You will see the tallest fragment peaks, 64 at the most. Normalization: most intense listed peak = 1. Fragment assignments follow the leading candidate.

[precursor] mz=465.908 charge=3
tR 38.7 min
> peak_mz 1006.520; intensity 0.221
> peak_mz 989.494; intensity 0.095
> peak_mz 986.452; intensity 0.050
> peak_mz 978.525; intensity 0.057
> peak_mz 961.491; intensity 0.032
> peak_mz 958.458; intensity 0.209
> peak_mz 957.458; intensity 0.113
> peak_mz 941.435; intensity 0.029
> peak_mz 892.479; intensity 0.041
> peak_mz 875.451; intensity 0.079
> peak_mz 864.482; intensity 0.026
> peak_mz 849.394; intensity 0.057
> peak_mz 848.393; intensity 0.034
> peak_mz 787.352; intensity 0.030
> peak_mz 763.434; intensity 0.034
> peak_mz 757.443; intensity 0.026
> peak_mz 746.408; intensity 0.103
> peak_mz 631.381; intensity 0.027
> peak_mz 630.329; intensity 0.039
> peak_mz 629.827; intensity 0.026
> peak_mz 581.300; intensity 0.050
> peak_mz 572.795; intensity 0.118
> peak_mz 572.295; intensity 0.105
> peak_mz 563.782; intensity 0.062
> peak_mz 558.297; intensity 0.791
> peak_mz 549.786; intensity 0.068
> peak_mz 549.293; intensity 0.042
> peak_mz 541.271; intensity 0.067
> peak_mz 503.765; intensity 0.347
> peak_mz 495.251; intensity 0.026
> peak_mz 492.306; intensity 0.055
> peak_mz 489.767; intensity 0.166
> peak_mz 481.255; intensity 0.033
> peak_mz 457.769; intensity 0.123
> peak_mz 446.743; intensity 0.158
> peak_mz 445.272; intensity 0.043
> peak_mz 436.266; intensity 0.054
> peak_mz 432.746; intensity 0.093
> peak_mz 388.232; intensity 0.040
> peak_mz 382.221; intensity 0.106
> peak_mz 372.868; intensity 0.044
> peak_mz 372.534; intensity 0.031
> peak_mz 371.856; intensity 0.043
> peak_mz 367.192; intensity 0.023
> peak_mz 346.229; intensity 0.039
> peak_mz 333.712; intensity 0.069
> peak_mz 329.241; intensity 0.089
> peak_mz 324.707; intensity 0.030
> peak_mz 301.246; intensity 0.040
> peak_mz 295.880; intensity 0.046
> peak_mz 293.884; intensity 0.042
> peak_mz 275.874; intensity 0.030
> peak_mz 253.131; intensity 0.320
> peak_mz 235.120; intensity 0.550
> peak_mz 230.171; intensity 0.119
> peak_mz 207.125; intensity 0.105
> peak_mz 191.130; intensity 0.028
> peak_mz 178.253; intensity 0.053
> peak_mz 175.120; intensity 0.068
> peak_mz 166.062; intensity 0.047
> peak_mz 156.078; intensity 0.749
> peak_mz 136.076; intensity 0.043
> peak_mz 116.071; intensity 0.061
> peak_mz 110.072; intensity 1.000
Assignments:
y1 +H: 156.078
y2 +P: 253.131
b1 +[TMT6plex]-V: 329.241
b2 +Y: 492.306
b3 2+ +R: 324.707
b4 +D: 763.434
b4 2+: 382.221
b5 +E: 892.479
b5 2+: 446.743
b6 +N: 1006.520
b6 2+: 503.765
b7 2+ +H: 572.295
y2-H2O: 235.120
b3-NH3: 631.381
b4-NH3: 746.408
b5-NH3: 875.451
b6-NH3: 989.494
b6-NH3 2+: 495.251
b7-NH3 2+: 563.782
a1: 301.246
a5: 864.482
a6: 978.525
Imm-H: 110.072
Imm-Y: 136.076
intact tag: 230.171
b7 2+ 13C: 572.795
Best hit: [TMT6plex]-VYRDENHPH, 0.99
Monoisotopic mass: 1394.6894 Da
Intensity explained: 61%
Backbone bonds with an ion: 8 of 8
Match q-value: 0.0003
Source protein: Large ribosomal subunit protein uL13 (rplM, B8FW04)
Species: Desulfitobacterium hafniense
Peptide ends: one end was not made by the enzyme
Order taken from the database: none

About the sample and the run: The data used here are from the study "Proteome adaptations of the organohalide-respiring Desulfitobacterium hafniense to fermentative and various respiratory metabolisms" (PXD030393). Organism of origin: Desulfitobacterium hafniense DCB-2. Sample conditions: strain: DCB-2; material: cells; extract: OFF-Gel peptide fraction; fraction: 08. The protease here was trypsin. Data were collected with HCD fragmentation on Orbitrap Fusion Lumos.